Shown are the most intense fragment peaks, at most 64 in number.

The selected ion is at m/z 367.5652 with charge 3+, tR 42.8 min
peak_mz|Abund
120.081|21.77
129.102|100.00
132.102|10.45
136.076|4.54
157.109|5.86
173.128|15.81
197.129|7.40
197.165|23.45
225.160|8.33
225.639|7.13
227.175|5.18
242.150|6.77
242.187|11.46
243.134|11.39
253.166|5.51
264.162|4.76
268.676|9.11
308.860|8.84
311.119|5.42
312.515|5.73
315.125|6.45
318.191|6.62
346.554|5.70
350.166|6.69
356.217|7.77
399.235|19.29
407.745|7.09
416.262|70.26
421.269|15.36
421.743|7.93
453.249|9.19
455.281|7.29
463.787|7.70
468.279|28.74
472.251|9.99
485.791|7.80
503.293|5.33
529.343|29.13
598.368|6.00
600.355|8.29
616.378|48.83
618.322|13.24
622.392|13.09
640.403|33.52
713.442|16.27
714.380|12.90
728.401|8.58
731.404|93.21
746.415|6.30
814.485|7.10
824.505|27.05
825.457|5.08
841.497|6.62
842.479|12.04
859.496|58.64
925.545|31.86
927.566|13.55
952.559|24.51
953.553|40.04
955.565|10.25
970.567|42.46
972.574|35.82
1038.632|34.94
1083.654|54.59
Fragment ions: 132.102 y1, 416.262 y3, 529.343 y4, 616.378 y5, 731.404 y6, 859.496 y7, 972.574 y8, 242.187 b2, 421.269 b7++, 242.150 y2-H2O, 243.134 y2-NH3, 399.235 y3-NH3, 598.368 y5-H2O, 714.380 y6-NH3, 841.497 y7-H2O, 842.479 y7-NH3, 421.743 y7-NH3++, 955.565 y8-NH3, 225.160 b2-NH3, 468.279 b4-NH3, 824.505 b7-NH3, 952.559 b8-NH3, 472.251 int(DSLR)
Best candidate: KLKDSLRQL (99%)
Modifications: none | Formula: C48H89N15O14 | Calculated monoisotopic mass: 1099.6713 Da | Error: +2.2 ppm | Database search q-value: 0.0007 | Protein match: Trafficking protein particle complex subunit 12 (TRAPPC12, Q8WVT3) | Location: 669-677 | Taxon: Homo sapiens | Observed mass: 1099.674 Da | Stretches of unproven order: none

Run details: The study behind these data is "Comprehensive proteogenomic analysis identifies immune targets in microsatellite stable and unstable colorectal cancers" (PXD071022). Source organism: Homo sapiens. Sample conditions: material: primary tumor tissue (colon); clinical group: colorectal adenocarcinoma; extract: HLA class I peptides (W6/32 immunoprecipitation). Was there a digestion step? No, the peptides were measured without protease treatment. Which instrument? Orbitrap Ascend.